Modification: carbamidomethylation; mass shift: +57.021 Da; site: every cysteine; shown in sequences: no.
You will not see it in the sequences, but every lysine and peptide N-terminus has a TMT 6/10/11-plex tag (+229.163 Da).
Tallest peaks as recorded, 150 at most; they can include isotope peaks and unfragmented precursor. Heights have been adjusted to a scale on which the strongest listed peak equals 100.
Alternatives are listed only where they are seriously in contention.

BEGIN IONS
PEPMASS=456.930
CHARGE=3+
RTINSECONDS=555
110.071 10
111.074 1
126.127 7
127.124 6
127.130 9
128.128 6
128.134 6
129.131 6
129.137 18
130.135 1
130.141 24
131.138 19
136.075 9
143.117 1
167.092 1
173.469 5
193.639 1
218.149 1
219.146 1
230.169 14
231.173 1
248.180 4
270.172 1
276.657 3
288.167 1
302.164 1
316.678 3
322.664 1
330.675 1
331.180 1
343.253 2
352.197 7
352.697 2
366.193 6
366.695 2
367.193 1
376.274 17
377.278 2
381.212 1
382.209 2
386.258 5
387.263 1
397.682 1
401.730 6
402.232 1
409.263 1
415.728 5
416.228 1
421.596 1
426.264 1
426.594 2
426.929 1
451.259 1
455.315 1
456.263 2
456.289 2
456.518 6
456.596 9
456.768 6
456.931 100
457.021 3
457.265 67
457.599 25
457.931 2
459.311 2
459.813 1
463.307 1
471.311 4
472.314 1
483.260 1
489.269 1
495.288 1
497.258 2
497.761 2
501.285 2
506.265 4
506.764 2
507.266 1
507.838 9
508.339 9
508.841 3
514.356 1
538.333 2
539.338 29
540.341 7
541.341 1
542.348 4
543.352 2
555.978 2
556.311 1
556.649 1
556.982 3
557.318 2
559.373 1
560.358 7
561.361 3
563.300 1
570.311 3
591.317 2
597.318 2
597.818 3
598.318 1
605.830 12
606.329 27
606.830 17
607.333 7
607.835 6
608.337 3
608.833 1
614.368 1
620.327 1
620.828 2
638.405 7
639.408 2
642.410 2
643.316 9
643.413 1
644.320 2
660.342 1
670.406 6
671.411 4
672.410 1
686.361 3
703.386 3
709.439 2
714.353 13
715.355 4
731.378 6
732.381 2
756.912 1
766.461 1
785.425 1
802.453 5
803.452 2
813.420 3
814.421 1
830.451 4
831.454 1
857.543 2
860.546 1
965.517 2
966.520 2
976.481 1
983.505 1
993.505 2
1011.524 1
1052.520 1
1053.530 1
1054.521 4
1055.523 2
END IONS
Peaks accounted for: 376.274 (y1 +K), 539.338 (y2 +Y), 270.172 (y2++), 638.405 (y3 +V), 709.439 (y4 +A), 766.461 (y5 +G), 983.505 (y7 +GC), 193.639 (b1++ +R), 302.164 (b3++ +GC), 660.342 (b4 +G), 330.675 (b4++), 731.378 (b5 +A), 366.193 (b5++), 830.451 (b6 +V), 415.728 (b6++), 993.505 (b7 +Y), 497.258 (b7++), 426.264 (b2-NH3), 643.316 (b4-NH3), 714.353 (b5-NH3), 813.420 (b6-NH3), 976.481 (b7-NH3), 703.386 (a5), 802.453 (a6), 965.517 (a7), 451.259 (p-NH3+++), 456.931 (p+++), 136.075 (imm(Y)), 230.169 (cleaved tag), 126.127 (reporter ion), 127.124 (reporter ion), 127.130 (reporter ion), 128.128 (reporter ion), 128.134 (reporter ion), 129.131 (reporter ion), 129.137 (reporter ion), 130.135 (reporter ion), 130.141 (reporter ion), 131.138 (reporter ion), 231.173 (cleaved tag 13C), 366.695 (b5++ 13C), 367.193 (b5++ 13C2), 377.278 (y1 13C), 416.228 (b6++ 13C), 457.265 (p+++ 13C), 457.599 (p+++ 13C2), 457.931 (p+++ 13C3), 497.761 (b7++ 13C), 540.341 (y2 13C), 541.341 (y2 13C2), 639.408 (y3 13C), 644.320 (b4-NH3 13C), 715.355 (b5-NH3 13C), 732.381 (b5 13C), 803.452 (a6 13C), 814.421 (b6-NH3 13C), 831.454 (b6 13C), 966.520 (a7 13C)
Top candidate: RGCGAVYK
Conf.: 99%
PTMs: only the fixed ones | Calculated mass: 1367.7749 Da | Intensity explained: 62% | From protein: Uncharacterized protein (CTHT_0060070, G0SEX8) | Residues: 150-157 | Species: Chaetomium thermophilum | Residues whose order the peaks leave open: G2-C3

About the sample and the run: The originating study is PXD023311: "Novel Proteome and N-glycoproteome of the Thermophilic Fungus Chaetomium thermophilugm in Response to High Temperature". Sampled organism(s): Thermochaetoides thermophila. Sample conditions: strain: CGMCC 3.17990; material: mycelium; medium: CCM medium; time: 3 days growth; temperature: 30, 50 and 55 °C mixed in one TMT set; fraction: 8. Proteins were cut into peptides with trypsin. Note that the data were acquired on Q Exactive Plus with HCD fragmentation.